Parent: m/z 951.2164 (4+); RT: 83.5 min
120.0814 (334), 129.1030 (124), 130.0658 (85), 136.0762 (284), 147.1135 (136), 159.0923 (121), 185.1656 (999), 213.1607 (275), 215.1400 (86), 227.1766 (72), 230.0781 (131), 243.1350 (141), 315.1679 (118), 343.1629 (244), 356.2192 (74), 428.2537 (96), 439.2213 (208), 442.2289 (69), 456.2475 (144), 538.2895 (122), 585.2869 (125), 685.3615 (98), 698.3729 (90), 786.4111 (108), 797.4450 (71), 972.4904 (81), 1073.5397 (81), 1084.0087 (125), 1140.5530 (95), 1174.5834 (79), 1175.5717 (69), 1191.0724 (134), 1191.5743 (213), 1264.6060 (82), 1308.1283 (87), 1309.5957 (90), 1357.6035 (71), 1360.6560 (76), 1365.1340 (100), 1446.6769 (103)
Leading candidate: VIGGDLLELYNSFTITTSHDHQWTTWTFVYEK (0.99)
Modifications: none
Calculated monoisotopic mass: 3800.8362 Da
Backbone bonds with an ion: 19 of 31
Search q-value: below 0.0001
Measured neutral mass: 3800.836 Da
Ions assigned: y1+ 147.11, y3+ 439.22, y4+ 538.29, y5+ 685.36, y6+ 786.41, y7+ 972.49, y8+ 1073.54, y9+ 1174.58, y10+ 1360.66, y17++ 1084.01, y18++ 1140.55, y19++ 1191.07, y20++ 1264.61, y21++ 1308.13, y22++ 1365.13, y23++ 1446.68, b2+ 213.16, b5+ 442.23, b8+ 797.45, y1-H2O+ 129.10, y2-NH3++ 130.07, a2+ 185.17, int(TI) 215.14, int(LL) 227.18, int(GGD) 230.08, int(LE) 243.14, int(IGGD) 343.16, int(LLE) 356.22, F immonium 120.08, Y immonium 136.08, W immonium 159.09, y19++ iso1 1191.57

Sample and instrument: Proteolysis: trypsin. Fragmentation technique: HCD.